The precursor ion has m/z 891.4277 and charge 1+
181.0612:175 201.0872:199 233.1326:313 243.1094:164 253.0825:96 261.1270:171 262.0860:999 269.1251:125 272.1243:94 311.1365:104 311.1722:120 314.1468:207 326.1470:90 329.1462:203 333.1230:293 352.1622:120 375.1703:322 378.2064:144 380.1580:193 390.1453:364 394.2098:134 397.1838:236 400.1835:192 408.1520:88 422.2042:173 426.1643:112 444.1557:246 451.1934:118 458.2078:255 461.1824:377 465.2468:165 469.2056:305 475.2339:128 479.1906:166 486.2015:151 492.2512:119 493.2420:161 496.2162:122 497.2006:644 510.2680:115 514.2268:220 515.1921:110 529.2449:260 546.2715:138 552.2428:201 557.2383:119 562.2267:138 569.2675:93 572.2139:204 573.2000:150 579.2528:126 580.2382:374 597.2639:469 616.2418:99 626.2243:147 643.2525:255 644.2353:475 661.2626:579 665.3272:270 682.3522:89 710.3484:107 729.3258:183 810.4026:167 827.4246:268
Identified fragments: 497.20 b6-NH3+; 661.26 b7+; 644.24 b7-NH3+; 597.26 b7-CH4SO+; 390.15 int. GANM[Oxidation]; 375.17 int. NM[Oxidation]I; 333.12 int. ANM[Oxidation]; 827.42 precursor-CH4SO+; 643.25 b7-H2O+; 514.23 b6+; 314.15 int. AGAN; 329.15 b4+; 201.09 b2+; 400.18 b5+; 243.11 int. GAN; 378.21 y3+; 496.22 b6-H2O+; 492.25 y4+; 710.35 b8-CH4SO+; 311.14 b4-H2O+; 272.12 b3+
Call: AEAGANM[Oxidation]IV
Certainty: confident
Also possible: none
Modified residues: oxidation on M7
Elemental formula: C36H62N10O14S
Monoisotopic mass: 890.4168 Da
Precursor error: +4.1 ppm
Intensity explained: 40%
Backbone bonds with an ion: 6 of 8
Source protein: Ribulose-phosphate 3-epimerase (RPE, Q96AT9)
Taxon: Homo sapiens
Observed mass: 890.420 Da
Order not shown by the fragments: A1-E2, I8-V9

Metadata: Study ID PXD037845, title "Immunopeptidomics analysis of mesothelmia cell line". In terms of species, the sample is from Homo sapiens. HLA class I immunopeptidome of a patient-derived epithelioid mesothelioma cell line, explored to find candidate tumor antigens (cancer testis antigens, endogenous retrovirus-derived and modified peptides) for vaccines. HLA-I peptides were immunoprecipitated from one cell line and fractionated into 10 pooled RP-HPLC fractions, each analysed by LC-MS/MS. No digest: the peptides were measured without adding a protease. The instrument was Orbitrap Fusion.